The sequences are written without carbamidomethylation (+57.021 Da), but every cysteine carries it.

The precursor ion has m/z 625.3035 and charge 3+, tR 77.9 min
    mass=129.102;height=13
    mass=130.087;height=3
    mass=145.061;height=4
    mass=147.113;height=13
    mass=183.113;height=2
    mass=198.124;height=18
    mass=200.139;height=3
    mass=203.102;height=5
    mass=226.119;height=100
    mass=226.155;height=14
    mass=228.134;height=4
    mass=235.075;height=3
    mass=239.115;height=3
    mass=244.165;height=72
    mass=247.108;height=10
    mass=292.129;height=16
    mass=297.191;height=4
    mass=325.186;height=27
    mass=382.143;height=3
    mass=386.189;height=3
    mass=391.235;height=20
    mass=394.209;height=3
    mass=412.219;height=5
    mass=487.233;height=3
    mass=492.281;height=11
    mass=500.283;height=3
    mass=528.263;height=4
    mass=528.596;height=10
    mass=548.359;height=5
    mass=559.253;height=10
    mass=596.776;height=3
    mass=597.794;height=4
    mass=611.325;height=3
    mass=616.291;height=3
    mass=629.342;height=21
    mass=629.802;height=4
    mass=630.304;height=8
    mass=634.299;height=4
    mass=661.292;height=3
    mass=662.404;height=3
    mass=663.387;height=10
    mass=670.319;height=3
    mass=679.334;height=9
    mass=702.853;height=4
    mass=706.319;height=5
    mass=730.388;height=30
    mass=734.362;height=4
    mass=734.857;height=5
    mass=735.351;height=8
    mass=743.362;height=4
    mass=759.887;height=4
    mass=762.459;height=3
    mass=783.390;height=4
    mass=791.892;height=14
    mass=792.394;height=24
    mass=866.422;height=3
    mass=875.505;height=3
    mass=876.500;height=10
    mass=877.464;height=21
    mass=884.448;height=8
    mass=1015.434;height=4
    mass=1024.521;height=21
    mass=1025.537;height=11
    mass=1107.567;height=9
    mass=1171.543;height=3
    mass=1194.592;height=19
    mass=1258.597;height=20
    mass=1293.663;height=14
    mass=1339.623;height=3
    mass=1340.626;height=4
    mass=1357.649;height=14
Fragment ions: 147.113: y1+, 244.165: y2+, 391.235: y3+, 492.281: y4+, 629.342: y5+, 730.388: y6+, 877.464: y7+, 1024.521: y8+, 1171.543: y9+, 1258.597: y10+, 629.802: y10++, 1357.649: y11+, 679.334: y11++, 743.362: y12++, 791.892: y13++, 528.263: y13+++, 145.061: b2+, 292.129: b3+, 129.102: y1-H2O+, 130.087: y1-NH3+, 226.155: y2-H2O+, 611.325: y5-H2O+, 1107.567: y9-CH4SO+, 1194.592: y10-CH4SO+, 1293.663: y11-CH4SO+, 1340.626: y11-NH3+, 670.319: y11-H2O++, 734.362: y12-H2O++, 734.857: y12-NH3++, 759.887: y13-CH4SO++, 198.124: internal PQ-CO, 200.139: internal QV-CO, 226.119: internal PQ, 228.134: internal QV, 235.075: internal SM(ox), 239.115: internal TH, 325.186: internal PQV, 382.143: internal SM(ox)F, 412.219: internal PQVS, 487.233: internal FTHT, 559.253: internal PQVSM(ox), 706.319: internal PQVSM(ox)F, 792.394: y13++ isotope
Best candidate: SGFPQVSM(ox)FFTHTFPK (confident, 99%)
Theoretical neutral mass: 1872.8869 Da
Explained intensity: 81%
Cleavages seen: 14 of 15
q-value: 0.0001
Protein: Histidine-rich glycoprotein (HRG, P04196)
Protein positions: 510-525
Species: Homo sapiens
Order not fixed by the main ion series: S1-G2

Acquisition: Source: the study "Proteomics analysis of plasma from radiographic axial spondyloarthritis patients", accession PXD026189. Source species: Homo sapiens. Sample conditions: material: depleted plasma; treatment: adalimumab; clinical group: axial spondyloarthritis, non-responder. Protein digestion was performed with trypsin. Spectrometer: Q Exactive HF.